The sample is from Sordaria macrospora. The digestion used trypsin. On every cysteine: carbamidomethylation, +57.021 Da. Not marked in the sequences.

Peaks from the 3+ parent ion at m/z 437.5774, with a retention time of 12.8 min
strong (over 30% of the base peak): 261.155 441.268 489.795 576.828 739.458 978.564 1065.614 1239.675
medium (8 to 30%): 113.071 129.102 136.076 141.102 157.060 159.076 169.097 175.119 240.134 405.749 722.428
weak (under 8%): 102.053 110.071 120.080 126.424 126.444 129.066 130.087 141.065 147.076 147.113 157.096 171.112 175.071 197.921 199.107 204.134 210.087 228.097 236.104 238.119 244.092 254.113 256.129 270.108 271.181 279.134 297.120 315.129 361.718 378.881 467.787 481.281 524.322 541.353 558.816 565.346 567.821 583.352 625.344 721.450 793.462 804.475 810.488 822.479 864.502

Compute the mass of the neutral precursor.
1309.710 Da, i.e. (m/z − 1.00728) × 3.

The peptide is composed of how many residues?
Residues: 13.

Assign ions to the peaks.
y9^2 (489.795); y11^2 (576.828); y6 (739.458); y10 (1065.614); y12 (1239.675); y8^2 (441.268); y7^2 (405.749); b2 (159.076); y1 (175.119); y6-NH3 (722.428); int(PA) (169.097); int(PAA) (240.134); int(PA-CO) (141.102); int(SS-H2O) (157.060); b3-H2O (228.097); y4 (541.353); int(SS-CO) (147.076); y9-NH3^2 (481.281); b4-H2O (315.129); int(SS) (175.071); y7 (810.488); y7-NH3 (793.462); int(SPA) (256.129); y6-NH3^2 (361.718); int(PTPLR) (565.346); y11-H2O^2 (567.821); int(SPA-H2O) (238.119); y8-NH3 (864.502); b2-H2O (141.065); int(PT) (199.107); y4^2 (271.181); y6-H2O (721.450); int(PT-CO) (171.112)

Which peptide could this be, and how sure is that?
ASSSPAAPTPLRR (99%)

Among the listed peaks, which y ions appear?
y1, y4, y6, y7, y8, y9, y10, y11 and y12.

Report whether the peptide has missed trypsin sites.
1 altogether: after R12.

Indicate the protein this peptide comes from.
HECT-type E3 ubiquitin transferase (SMACR_06263, A0A8S8ZDN5), residues 311 to 323.